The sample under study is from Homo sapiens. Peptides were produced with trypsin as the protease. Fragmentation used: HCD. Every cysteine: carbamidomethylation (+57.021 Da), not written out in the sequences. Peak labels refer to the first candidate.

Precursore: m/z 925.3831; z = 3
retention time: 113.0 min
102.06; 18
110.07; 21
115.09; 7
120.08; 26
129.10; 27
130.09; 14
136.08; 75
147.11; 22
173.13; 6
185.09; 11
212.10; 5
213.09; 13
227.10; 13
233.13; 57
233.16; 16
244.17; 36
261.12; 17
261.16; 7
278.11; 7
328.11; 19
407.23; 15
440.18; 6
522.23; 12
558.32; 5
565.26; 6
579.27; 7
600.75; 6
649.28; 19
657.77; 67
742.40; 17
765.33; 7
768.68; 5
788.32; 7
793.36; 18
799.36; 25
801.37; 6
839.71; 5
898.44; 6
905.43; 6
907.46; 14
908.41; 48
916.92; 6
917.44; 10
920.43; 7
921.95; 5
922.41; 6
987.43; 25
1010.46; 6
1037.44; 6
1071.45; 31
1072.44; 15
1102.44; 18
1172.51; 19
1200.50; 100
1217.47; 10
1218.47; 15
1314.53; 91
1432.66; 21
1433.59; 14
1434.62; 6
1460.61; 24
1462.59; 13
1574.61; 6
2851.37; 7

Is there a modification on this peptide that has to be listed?
None to report.

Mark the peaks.
ion	m/z
y1	147.11
y2	244.17
y3	407.23
y5	579.27
y7	799.36
y9	987.43
y10	1102.44
y11	1217.47
y12	1314.53
y12 2+	657.77
b2	278.11
b4	565.26
b6	793.36
b7	908.41
b8	1071.45
b9	1200.50
b9 2+	600.75
b10 2+	649.28
b11	1460.61
y1-H2O	129.10
y1-NH3	130.09
a9	1172.51
internal PD-CO	185.09
internal PD	213.09
internal EP	227.10
internal PY-CO	233.13
internal PY	261.12
internal PDD	328.11
imm. E	102.06
imm. Y	136.08
y11 13C	1218.47

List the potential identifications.
YNMRVEDYEPYPDDGMGYGDYPK [secure]

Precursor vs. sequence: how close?
Referenced to the computed m/z of 925.3844, the error is -1.4 ppm.

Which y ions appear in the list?
y1, y2, y3, y5, y7, y9, y10, y11 and y12.